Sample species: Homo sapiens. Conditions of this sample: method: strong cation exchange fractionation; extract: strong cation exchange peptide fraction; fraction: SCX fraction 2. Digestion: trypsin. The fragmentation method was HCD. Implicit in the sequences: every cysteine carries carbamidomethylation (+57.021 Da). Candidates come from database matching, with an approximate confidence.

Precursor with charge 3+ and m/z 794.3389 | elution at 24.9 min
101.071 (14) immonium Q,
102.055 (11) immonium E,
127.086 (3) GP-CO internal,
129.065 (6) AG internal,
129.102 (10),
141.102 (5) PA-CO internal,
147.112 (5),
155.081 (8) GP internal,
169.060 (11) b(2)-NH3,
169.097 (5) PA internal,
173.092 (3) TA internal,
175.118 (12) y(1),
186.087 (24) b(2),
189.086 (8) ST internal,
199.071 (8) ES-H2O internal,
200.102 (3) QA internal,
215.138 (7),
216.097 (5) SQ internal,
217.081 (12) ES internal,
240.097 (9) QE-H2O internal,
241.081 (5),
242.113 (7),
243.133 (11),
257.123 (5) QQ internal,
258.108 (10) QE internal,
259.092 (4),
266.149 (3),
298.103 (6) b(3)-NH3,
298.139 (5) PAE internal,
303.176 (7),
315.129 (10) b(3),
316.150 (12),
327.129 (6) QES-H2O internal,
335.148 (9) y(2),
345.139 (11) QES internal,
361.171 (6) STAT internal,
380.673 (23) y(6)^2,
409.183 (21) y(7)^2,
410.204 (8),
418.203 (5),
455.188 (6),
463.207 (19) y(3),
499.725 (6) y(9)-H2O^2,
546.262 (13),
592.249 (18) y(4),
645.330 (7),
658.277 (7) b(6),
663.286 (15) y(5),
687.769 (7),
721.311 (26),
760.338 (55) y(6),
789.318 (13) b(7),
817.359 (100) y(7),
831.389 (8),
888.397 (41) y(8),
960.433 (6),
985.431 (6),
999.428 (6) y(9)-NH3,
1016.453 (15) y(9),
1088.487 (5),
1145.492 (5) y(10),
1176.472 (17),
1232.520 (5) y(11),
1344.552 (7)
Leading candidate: GQESQQMSTATSEQAGPAEQCR
Posterior probability: 99%
Next best: n/a
Molecular formula: C91H149N31O40S2
Calculated monoisotopic mass: 2380.0020 Da
Precursor error: -3.0 ppm
Matched intensity: 74%
Bond coverage: 15 of 21
From protein: Transcription regulator protein BACH1 (BACH1, O14867)
Residues: 695-716
Protein's organism: Homo sapiens